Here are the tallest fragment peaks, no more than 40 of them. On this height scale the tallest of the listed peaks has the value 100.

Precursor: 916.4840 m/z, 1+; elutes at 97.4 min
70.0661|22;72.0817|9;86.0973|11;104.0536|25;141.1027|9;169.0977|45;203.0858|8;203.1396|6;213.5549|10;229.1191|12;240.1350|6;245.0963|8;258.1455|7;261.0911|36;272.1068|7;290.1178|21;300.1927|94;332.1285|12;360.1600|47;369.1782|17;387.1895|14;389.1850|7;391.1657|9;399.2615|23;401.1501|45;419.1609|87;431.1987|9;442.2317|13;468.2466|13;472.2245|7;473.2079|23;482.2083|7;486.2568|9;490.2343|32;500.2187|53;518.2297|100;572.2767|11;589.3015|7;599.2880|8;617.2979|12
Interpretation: SAMEVVPAL
Confidence: 99%
Modified residues: none
Precursor error: +3.5 ppm
Matched intensity: 82%
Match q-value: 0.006
Source protein: F-box only protein 21 (FBXO21, O94952)
Position in protein: 8-16
Precursor neutral mass: 915.477 Da
Residues whose order the peaks leave open: S1-M3, A8-L9
Peak assignments:
* 518.2297 = b5+
* 300.1927 = y3+
* 419.1609 = b4+
* 500.2187 = b5-H2O+
* 360.1600 = MEV internal
* 401.1501 = b4-H2O+
* 169.0977 = PA internal
* 261.0911 = ME internal
* 490.2343 = a5+
* 104.0536 = Imm-M
* 399.2615 = y4+
* 70.0661 = Imm-P
* 290.1178 = b3+
* 617.2979 = b6+
* 229.1191 = EV internal
* 332.1285 = AME internal
* 86.0973 = Imm-L/I
* 391.1657 = a4+
* 431.1987 = AMEV internal
* 141.1027 = PA-CO internal
* 72.0817 = Imm-V
* 203.0858 = AM internal
* 599.2880 = b6-H2O+
* 589.3015 = a6+
* 203.1396 = y2+

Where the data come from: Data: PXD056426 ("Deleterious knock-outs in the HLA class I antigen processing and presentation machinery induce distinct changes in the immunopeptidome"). The sample was taken from Homo sapiens. Conditions of this sample: strain: HAP1; material: cultured cells; extract: HLA class I immunopeptides (W6/32 immunoprecipitation). Enzyme field: none; sample not digested. Instrument: Q Exactive HF; fragmentation: HCD.